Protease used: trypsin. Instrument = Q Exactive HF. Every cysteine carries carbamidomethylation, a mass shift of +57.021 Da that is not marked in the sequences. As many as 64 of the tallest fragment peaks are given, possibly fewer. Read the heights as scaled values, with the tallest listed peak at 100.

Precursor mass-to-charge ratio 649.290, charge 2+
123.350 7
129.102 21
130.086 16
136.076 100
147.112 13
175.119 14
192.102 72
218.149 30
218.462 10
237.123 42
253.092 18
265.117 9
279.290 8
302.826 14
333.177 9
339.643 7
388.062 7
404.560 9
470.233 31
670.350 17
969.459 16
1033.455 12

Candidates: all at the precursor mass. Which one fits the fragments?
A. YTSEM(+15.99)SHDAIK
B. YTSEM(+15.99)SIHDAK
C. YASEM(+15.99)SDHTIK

B

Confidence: very strong
Interpreted peaks: 147.112 -> y1, 218.149 -> y2, 333.177 -> y3, 470.233 -> y4, 670.350 -> y6, 1033.455 -> y9, 265.117 -> b2, 129.102 -> y1-H2O, 130.086 -> y1-NH3, 969.459 -> y9-CH4SO, 237.123 -> a2, 253.092 -> int HD, 136.076 -> imm. Y